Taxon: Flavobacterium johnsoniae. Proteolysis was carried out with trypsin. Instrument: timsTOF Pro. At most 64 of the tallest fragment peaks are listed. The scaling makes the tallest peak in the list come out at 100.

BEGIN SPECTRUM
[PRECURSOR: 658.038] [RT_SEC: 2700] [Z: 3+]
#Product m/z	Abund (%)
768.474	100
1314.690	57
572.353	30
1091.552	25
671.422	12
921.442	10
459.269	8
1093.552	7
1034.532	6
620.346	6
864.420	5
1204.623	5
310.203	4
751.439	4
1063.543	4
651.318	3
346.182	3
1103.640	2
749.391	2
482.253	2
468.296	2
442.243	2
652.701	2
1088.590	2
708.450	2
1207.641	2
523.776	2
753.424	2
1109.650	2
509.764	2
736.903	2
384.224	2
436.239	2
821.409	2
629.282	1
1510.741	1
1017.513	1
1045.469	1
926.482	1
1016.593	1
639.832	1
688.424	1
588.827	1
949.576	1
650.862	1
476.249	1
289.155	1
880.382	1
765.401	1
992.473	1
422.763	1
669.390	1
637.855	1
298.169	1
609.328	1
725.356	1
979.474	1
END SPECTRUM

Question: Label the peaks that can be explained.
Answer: y(3)+ 346.182, b(4)+ 384.224, y(4)-NH3+ 442.243, y(4)+ 459.269, y(5)+ 572.353, b(6)+ 620.346, y(6)+ 671.422, y(14)-NH3++ 736.903, b(7)+ 749.391, y(7)-NH3+ 751.439, y(7)+ 768.474, b(8)+ 864.420, b(9)+ 921.442, b(10)-NH3+ 1017.513, b(10)+ 1034.532, b(11)+ 1091.552, b(12)+ 1204.623

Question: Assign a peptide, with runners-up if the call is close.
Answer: AAQIVHEDGIGIPVLLGNR, 0.99

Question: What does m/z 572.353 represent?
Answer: The ion at m/z 572.353 is y(5)+, corresponding to the last 5 residues (LLGNR), charge 1+.

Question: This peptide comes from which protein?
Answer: Allosteric NADP-dependent malic enzyme (SAMN05444388_101263, A0A1M5G5Q8), residues 457 to 475; it is shared, with other genes numbering 1.

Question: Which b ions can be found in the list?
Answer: b4, b6, b7, b8, b9, b10, b11 and b12.

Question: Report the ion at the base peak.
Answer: Identity of m/z 768.474: y(7)+ - the last 7 residues (PVLLGNR), charge 1+.